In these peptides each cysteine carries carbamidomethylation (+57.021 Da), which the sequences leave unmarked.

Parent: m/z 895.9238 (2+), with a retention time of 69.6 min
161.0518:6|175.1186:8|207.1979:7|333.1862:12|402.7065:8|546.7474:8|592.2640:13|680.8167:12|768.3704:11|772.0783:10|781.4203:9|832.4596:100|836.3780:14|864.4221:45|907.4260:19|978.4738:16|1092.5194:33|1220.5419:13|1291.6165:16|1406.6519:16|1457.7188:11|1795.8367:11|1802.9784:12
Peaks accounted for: y1 (175.1186), y3 (333.1862), y6 (592.2640), y8 (836.3780), y9 (907.4260), y10 (978.4738), y11 (1092.5194), y13 (1291.6165)
What it could be:
- LNTGNAQNAAMLSGDSAR | 90%
Chemical formula: C70H119N25O28S
Precursor error: -2.6 ppm
Intensity explained: 32%
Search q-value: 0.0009
From protein: Chemotaxis protein (B9G79_06755, A0A1Z3N737)
Stretches of unproven order: L1-N5, A6-Q7, M11-L12, S13-D15, S16-A17

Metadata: Conditions of this sample: organism: Bdellovibrio bacteriovorus; material: cells; extract: whole cell extract; method: Q Exactive, HCD, 120 min gradient. Enzyme used for proteolysis: trypsin. Peptides were fragmented with HCD.